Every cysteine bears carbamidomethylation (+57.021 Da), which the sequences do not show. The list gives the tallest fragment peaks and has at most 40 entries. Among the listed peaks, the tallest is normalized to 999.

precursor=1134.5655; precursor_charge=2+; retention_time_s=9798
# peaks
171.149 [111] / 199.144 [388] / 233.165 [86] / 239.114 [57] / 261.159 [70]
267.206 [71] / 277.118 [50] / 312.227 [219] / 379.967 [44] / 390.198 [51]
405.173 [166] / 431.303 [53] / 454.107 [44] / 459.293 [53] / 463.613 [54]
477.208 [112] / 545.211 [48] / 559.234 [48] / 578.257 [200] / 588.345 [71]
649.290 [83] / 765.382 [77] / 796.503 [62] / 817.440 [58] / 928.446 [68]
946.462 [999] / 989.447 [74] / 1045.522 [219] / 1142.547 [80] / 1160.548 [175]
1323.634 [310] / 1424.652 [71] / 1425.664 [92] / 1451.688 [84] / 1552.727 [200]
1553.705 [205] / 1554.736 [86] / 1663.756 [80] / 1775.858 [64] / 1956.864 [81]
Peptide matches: {"VVIFEQTQYDVPSLATHSAY": "99%"}
PTMs: none; Calculated monoisotopic mass: 2267.1110 Da; Species: Homo sapiens; Measured neutral mass: 2267.116 Da; Residues whose order the peaks leave open: P12-L14, H17-Y20
Fragment ions: 946.462 (y9), 199.144 (b2), 1323.634 (y12), 1045.522 (y10), 312.227 (b3), 578.257 (y5), 1552.727 (y14), 1160.548 (y11), 405.173 (internal-FEQ), 477.208 (y4), 171.149 (a2), 233.165 (internal-IF-CO), 1451.688 (y13), 649.290 (y6), 1956.864 (y17), 1663.756 (y15-NH3), 1142.547 (y11-H2O), 588.345 (b5), 261.159 (internal-IF), 928.446 (y9-H2O), 817.440 (b7), 239.114 (internal-TH), 431.303 (a4), 459.293 (b4), 390.198 (internal-IFE), 277.118 (internal-FE)

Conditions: The sample was obtained from Homo sapiens. The sample: strain: LoVo. The fragmentation method was HCD.